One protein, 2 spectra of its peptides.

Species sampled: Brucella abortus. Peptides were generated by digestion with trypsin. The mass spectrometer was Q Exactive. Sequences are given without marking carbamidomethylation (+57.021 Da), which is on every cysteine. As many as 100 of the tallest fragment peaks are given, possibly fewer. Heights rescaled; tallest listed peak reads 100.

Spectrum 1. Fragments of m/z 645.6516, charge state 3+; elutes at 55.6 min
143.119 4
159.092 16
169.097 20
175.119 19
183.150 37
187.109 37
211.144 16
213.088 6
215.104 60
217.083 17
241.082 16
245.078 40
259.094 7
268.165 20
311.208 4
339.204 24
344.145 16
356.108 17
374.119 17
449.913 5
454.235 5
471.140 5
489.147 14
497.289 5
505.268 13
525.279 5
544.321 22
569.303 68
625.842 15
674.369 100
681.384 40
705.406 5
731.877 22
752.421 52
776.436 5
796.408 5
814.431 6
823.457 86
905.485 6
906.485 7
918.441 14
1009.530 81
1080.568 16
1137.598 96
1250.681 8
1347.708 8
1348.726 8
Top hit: VDEEDPIGAWAAHNAALR
Probability correct: 0.99
Alternatives: none close
Ions assigned:
- imm. W, 159.09
- y1+, 175.12
- internal-PI-CO, 183.15
- a2+, 187.11
- internal-PI, 211.14
- internal-DP, 213.09
- b2+, 215.10
- internal-DE-CO, 217.08
- internal-EE-H2O, 241.08
- internal-DE, 245.08
- internal-EE, 259.09
- internal-PIG, 268.17
- internal-PIGA, 339.20
- b3+, 344.15
- internal-DEE-H2O, 356.11
- internal-DEE, 374.12
- internal-DEED, 489.15
- y9++, 505.27
- y5+, 544.32
- y11++, 569.30
- y12++, 625.84
- y13++, 674.37
- y6+, 681.38
- y14++, 731.88
- y7+, 752.42
- y15++, 796.41
- y8+, 823.46
- y17++, 918.44
- y9+, 1009.53
- y10+, 1080.57
- y11+, 1137.60
- y12+, 1250.68
- y13+, 1347.71

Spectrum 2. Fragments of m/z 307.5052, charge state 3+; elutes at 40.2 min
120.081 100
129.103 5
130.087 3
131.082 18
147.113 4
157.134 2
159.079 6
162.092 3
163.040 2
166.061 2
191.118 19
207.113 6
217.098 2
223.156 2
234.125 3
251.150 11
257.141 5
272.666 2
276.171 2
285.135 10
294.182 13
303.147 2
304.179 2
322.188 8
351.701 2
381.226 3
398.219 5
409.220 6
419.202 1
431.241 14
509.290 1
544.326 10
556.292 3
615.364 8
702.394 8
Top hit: AFSALHFK
Probability correct: 0.99
Alternatives: none close
Ions assigned:
- imm. F, 120.08
- y1-H2O+, 129.10
- y1-NH3+, 130.09
- y1+, 147.11
- a2+, 191.12
- internal-LH-CO, 223.16
- internal-LH, 251.15
- internal-HF-CO, 257.14
- y4++, 272.67
- y2-H2O+, 276.17
- internal-HF, 285.14
- y2+, 294.18
- internal-ALH, 322.19
- y6++, 351.70
- internal-LHF, 398.22
- internal-SALH, 409.22
- y3+, 431.24
- y4+, 544.33
- y5+, 615.36
- y6+, 702.39

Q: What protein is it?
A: PepS, aminopeptidase (pepS, Q57AB6).

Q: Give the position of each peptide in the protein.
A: VDEEDPIGAWAAHNAALR (186-203), AFSALHFK (213-220).

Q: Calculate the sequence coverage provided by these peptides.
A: They cover 6% of the protein, 26 of its 417 residues.